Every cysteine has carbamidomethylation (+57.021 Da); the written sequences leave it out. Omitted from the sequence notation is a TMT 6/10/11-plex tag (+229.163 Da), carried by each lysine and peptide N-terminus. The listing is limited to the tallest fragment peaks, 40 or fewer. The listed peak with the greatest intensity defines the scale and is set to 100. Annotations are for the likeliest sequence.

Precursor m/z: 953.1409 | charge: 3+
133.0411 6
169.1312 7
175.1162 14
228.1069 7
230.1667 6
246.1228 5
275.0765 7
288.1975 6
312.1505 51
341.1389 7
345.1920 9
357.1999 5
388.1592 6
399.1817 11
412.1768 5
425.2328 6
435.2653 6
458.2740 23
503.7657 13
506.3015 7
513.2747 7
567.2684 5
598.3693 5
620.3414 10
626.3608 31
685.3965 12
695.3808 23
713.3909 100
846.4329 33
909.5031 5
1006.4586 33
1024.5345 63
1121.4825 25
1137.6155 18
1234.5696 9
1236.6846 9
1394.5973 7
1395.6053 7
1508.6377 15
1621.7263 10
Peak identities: y1 (175.1162), y2 (288.1975), y3 (435.2653), y4 (506.3015), y5 (620.3414), y7 (846.4329), y8 (1006.4586), y9 (1121.4825), y10 (1234.5696), y11 (1394.5973), y12 (1508.6377), y13 (1621.7263), b1 (345.1920), b2 (458.2740), b4 (626.3608), b5 (713.3909), b7 (909.5031), b8 (1024.5345), b9 (1137.6155), b10 (1236.6846), b5-H2O (695.3808), a4 (598.3693), a5 (685.3965), int NC (275.0765), int PVD (312.1505), int PEN (341.1389), int INC (388.1592), int SPVD (399.1817), int PENA (412.1768), int PVDL (425.2328), int PASPVD (567.2684), Imm-C(cam) (133.0411), intact tag (230.1667), y11 iso1 (1395.6053)
Proposed sequence: DLPASPVDLVINCLDCPENAFLR
Conf.: near certain
Molecular formula: C122[13C]4H202N31[15N]O39S2 | Calculated mass: 2856.4353 Da | Error: -12.0 ppm | Explained intensity: 93% | Backbone bonds with an ion: 19 of 22 | Source protein: Enhancer of mRNA-decapping protein 3 (Edc3, Q8K2D3) | Position in protein: 398-420 | Organism: Mus musculus | Measured neutral mass: 2856.401 Da | Order not shown by the fragments: P3-A4, P6-V7, P17-E18

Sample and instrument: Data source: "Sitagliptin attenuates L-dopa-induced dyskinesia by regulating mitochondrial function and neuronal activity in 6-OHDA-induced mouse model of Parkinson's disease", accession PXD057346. The origin of the sample is Mus musculus. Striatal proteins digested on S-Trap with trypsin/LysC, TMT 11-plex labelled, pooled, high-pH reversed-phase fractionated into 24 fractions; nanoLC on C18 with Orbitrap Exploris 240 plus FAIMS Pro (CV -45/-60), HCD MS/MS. Sample details: run type: fraction series; material: striatum; mixed conditions: vehicle + L-dopa and sitagliptin + L-dopa; fraction: fraction 05. Enzyme used for proteolysis: trypsin. The instrument in this experiment was Orbitrap Exploris 240; ions were fragmented by HCD.